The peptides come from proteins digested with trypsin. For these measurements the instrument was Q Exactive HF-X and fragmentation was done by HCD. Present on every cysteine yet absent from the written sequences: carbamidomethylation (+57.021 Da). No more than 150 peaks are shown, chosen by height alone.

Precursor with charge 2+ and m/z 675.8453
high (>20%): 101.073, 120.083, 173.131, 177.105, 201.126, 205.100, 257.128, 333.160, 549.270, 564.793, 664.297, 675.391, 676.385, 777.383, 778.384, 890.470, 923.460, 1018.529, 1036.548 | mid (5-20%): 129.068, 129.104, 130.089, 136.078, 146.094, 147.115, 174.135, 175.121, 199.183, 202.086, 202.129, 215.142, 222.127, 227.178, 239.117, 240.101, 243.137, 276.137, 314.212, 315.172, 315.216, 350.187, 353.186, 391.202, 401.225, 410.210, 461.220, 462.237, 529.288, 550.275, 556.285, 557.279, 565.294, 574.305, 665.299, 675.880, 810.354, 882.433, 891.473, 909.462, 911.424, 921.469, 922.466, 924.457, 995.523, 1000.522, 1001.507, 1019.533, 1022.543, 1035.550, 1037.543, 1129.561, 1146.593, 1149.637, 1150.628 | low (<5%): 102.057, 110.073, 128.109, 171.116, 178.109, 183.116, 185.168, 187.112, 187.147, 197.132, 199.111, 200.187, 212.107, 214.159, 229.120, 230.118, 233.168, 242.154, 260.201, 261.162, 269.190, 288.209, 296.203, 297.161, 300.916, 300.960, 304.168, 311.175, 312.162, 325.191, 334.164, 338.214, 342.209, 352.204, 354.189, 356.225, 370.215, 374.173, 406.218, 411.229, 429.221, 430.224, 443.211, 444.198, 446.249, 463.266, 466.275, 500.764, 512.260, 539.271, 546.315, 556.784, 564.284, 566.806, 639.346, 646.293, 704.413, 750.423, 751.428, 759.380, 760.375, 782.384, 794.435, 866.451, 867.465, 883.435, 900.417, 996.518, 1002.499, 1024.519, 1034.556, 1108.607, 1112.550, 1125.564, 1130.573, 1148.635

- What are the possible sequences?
  GFQQLLDSASER
Match confidence: 0.99
Close rivals: none in contention

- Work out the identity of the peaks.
  y1 = 175.121, y2 = 304.168, y3 = 391.202, y4 = 462.237, y5 = 549.270, y6 = 664.297, y7 = 777.383, y8 = 890.470, y9 = 1018.529, y10 = 1146.593, b2 = 205.100, b3 = 333.160, b4 = 461.220, b5 = 574.305, y3-NH3 = 374.173, y6-H2O = 646.293, y7-H2O = 759.380, y9-H2O = 1000.522, y9-NH3 = 1001.507, y9-H2O++ = 500.764, y10-NH3 = 1129.561, y10-H2O++ = 564.793, b4-H2O = 443.211, b4-NH3 = 444.198, b5-NH3 = 557.279, a2 = 177.105, a5 = 546.315, internal LL-CO = 199.183, internal QL-CO = 214.159, internal LL = 227.178, internal LD = 229.120, internal QL = 242.154, internal QQ = 257.128, internal FQ = 276.137, internal LLD = 342.209, internal QQL = 370.215, imm(Q) = 101.073, imm(E) = 102.057, imm(F) = 120.083, a2 M+1 = 178.109, internal LL-CO M+1 = 200.187, b3 M+1 = 334.164, y5 M+1 = 550.275, y10-H2O++ M+1 = 565.294, y6 M+1 = 665.299, y7 M+1 = 778.384, y8 M+1 = 891.473, y9 M+1 = 1019.533, y10-NH3 M+1 = 1130.573
Likely interfering peptide: VTQIDFQLMQK [z=2] - y1 = 147.115, b2 = 201.126, y3 = 406.218, y6 = 794.435, y7 = 909.462, y8 = 1022.543